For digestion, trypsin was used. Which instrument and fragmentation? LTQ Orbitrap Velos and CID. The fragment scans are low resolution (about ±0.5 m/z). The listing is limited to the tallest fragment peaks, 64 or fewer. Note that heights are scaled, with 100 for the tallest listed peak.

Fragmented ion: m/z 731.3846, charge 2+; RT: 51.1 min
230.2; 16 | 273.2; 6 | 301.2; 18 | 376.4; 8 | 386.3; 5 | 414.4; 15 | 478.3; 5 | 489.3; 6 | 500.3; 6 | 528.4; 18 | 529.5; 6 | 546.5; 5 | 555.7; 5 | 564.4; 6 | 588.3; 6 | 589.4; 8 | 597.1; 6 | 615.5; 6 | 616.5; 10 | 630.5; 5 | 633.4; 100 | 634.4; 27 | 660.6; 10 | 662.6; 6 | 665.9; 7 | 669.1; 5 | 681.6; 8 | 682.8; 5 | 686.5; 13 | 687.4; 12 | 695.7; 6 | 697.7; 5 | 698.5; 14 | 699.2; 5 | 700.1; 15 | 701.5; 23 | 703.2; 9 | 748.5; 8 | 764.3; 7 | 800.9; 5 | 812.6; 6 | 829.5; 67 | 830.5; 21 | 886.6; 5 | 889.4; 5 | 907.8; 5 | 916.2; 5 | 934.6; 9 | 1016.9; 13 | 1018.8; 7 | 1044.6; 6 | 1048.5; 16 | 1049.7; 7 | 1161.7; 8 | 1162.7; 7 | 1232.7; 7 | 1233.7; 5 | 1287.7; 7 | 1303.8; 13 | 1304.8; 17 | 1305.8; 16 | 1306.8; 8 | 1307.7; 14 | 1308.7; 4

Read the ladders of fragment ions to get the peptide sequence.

The precursor at m/z 731.3846, charge 2+, has a neutral mass of 1460.755 Da.

y-ion series, C-terminus onward, starting at 19.018 (water plus a proton):
y 489.3: +470.3 = maybe K(+229.16) + L/I; order not shown
y 633.4: +144.1 = maybe G + S; order not shown
y 748.5: +115.1 = D
y 934.6: +186.1 = W
y 1048.5: +113.9 = N
y 1161.7: +113.2 = L/I
Beyond the last y ion, up to the whole peptide (MH+): 300.1 = A with the terminal +229.16

The b ions, taken from the N-terminus, build up from a proton (1.007):
b1 301.2: +300.2 = A with the terminal +229.16
b2 414.4: +113.2 = L/I
b3 528.4: +114.0 = N
b5 829.5: +301.1 = maybe D + W; order not shown
b6 886.6: +57.1 = G
b8 1044.6: +158.0 = maybe A + S, or G + T; order not shown
b 1287.7: +243.1 = maybe D + Q, or E + N, or G + W, or R + S; order not shown
MH+ minus water minus the last b ion: 156.1 = R

Joining the ladders at b 886.6 and y 489.3: 86.9 = S
Joining the ladders at b 1044.6 and y 489.3: 71.1 = A

Combined: (+229.16)-ALNWDGSA{243.1}R. These steps give only the mass of each gap. I and L are not distinguished.

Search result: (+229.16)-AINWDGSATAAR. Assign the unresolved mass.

- TAA: calculated 243.122, observed 243.1
Whole peptide: calculated 1460.757 Da, measured 1460.755.

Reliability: 99%
Peak assignments: 633.4 (y7) | 829.5 (b5) | 634.4 (y7 iso1) | 830.5 (b5 iso1) | 301.2 (b1) | 528.4 (b3) | 1048.5 (y10) | 414.4 (b2) | 686.5 (a4) | 934.6 (y9) | 1161.7 (y11) | 748.5 (y8) | 1287.7 (b11) | 1049.7 (y10 iso1) | 1162.7 (y11 iso1) | 273.2 (a1) | 615.5 (y7-H2O) | 1044.6 (b8) | 489.3 (y5) | 812.6 (b5-NH3) | 529.5 (b3 iso1) | 886.6 (b6)